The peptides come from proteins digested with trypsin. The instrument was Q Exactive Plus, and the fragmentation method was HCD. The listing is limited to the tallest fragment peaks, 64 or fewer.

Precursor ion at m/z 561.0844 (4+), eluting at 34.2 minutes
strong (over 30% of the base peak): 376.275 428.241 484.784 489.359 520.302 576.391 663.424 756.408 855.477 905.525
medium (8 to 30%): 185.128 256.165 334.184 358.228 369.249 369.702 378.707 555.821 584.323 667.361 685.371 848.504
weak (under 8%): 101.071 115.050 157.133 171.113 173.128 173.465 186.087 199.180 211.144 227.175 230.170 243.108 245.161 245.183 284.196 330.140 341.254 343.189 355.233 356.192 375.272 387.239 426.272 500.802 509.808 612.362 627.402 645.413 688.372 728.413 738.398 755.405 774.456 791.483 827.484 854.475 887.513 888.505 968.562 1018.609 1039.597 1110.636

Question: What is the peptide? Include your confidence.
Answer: (+229.16)-QPETAVLAALLGGQSSIK(+229.16)
Match probability: 0.99

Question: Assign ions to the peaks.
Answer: {"101.071": "imm Q", "115.050": "GG internal", "157.133": "LA-CO internal", "171.113": "AV internal", "185.128": "LA internal", "186.087": "GQ internal", "199.180": "LL-CO internal", "227.175": "LL internal", "230.170": "whole tag", "243.108": "GGQ internal", "245.183": "y2++", "256.165": "LAA internal", "284.196": "AVL internal", "330.140": "GGQS internal", "355.233": "AVLA internal", "356.192": "LGGQ internal", "358.228": "b1", "369.249": "LAAL internal", "376.275": "y1", "387.239": "y5-H2O++", "489.359": "y2", "500.802": "y8-H2O++", "509.808": "y8++", "576.391": "y3", "584.323": "b3", "645.413": "y4-H2O", "663.424": "y4", "667.361": "b4-H2O", "685.371": "b4", "728.413": "a5", "738.398": "b5-H2O", "756.408": "b5", "774.456": "y5-NH3", "791.483": "y5", "827.484": "a6", "848.504": "y6", "855.477": "b6", "887.513": "y7-H2O", "888.505": "y7-NH3", "905.525": "y7", "968.562": "b7", "1018.609": "y8", "1039.597": "b8", "1110.636": "b9"}

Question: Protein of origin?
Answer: Cytochrome b-c1 complex subunit 2, mitochondrial (CTHT_0007240, G0RYM7, Chaetomium thermophilum), residues 284 to 301.

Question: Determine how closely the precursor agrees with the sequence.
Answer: Against the calculated m/z of 561.0859, the error is -2.7 ppm.

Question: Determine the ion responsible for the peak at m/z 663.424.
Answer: The ion observed at m/z 663.424 is y4. It represents the last 4 residues (SSIK), charge 1+.